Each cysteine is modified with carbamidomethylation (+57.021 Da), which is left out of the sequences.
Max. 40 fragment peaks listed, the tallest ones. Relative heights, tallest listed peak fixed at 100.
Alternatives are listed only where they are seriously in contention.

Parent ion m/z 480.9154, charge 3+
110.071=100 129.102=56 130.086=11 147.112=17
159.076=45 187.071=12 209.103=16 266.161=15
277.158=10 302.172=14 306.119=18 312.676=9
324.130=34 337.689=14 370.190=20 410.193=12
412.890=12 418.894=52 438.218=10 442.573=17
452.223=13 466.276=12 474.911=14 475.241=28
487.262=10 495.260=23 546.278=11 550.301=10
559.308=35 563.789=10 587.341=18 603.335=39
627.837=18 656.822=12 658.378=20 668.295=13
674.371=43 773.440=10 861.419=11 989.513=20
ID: DAHKSEVAH(ox)RFK, probability 55%; alternatively another sequence or form, probability 45%
Precursor neutral mass: 1439.724 Da
Ions assigned:
* 147.112 = y1 +K
* 603.335 = y4 +H(ox)RF
* 302.172 = y4++
* 674.371 = y5 +A
* 337.689 = y5++
* 773.440 = y6 +V
* 989.513 = y8 +SE
* 495.260 = y8++
* 559.308 = y9++ +K
* 627.837 = y10++ +H
* 418.894 = y10+++
* 442.573 = y11+++ +A
* 187.071 = b2 +DA
* 324.130 = b3 +H
* 452.223 = b4 +K
* 668.295 = b6 +SE
* 129.102 = y1-H2O
* 130.086 = y1-NH3
* 550.301 = y9-H2O++
* 306.119 = b3-H2O
* 159.076 = a2
* 474.911 = p-H2O+++
* 475.241 = p-NH3+++
* 209.103 = int. AH
* 266.161 = int. HK
* 110.071 = H immonium

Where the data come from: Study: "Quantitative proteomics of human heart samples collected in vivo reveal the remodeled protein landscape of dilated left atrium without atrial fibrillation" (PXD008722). Organism of origin: Homo sapiens. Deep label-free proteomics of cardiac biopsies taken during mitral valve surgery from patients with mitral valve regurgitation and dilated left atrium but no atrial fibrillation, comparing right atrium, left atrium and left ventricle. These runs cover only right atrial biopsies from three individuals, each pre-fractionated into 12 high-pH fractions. Sample details: material: right atrium biopsy; clinical group: mitral valve regurgitation; fraction: 12. Peptides were generated by digestion with trypsin. MS instrument: Q Exactive | fragmentation: HCD.